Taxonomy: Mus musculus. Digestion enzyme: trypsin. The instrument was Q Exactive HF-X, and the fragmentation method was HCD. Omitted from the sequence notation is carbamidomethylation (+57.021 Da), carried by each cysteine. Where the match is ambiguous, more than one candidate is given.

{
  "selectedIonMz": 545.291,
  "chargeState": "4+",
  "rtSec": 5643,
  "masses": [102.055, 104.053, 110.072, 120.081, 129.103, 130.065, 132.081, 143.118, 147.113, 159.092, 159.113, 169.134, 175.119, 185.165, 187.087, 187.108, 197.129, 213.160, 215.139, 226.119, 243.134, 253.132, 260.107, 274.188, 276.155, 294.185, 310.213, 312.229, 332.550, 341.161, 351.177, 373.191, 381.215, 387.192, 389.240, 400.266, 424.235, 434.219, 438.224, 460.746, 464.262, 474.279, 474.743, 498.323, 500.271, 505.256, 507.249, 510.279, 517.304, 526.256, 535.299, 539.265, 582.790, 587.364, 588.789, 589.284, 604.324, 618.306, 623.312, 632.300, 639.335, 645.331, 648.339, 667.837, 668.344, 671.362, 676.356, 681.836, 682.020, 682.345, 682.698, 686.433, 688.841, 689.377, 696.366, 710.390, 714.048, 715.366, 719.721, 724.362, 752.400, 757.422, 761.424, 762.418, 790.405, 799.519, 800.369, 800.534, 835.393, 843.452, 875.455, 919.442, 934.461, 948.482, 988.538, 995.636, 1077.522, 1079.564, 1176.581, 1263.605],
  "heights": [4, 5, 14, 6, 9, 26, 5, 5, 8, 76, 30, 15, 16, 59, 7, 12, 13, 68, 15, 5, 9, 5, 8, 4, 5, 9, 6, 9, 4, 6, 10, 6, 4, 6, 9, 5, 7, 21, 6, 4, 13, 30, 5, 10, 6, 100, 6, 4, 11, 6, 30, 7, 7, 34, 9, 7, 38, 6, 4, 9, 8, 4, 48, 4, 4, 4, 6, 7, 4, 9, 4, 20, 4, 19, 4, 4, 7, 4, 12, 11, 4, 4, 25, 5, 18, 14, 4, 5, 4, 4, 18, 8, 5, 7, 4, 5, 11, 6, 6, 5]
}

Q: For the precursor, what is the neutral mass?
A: 2177.135 Da, calculated as (m/z − 1.00728) × 4.

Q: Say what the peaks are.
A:
175.119	y1
274.188	y2
434.219	y3
505.256	y4
253.132	y4++
604.324	y5
790.405	y6
919.442	y7
213.160	b2
312.229	b3
387.192	y6-NH3++
185.165	a2
310.213	int(LVP)
102.055	immonium E
110.072	immonium H
159.092	immonium W

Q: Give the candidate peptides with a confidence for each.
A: VLVPEHEKDVLEWVACVR (confidence 0.99)
Likely also present: NVHLAPGWLMQLEK/3 at m/z 545.96, with y1 147.113, y2 276.155, b3 351.177, y3 389.240, b4 464.262, b5 535.299, y5 648.339, b7 689.377, y6 761.424, b8 875.455, b9 988.538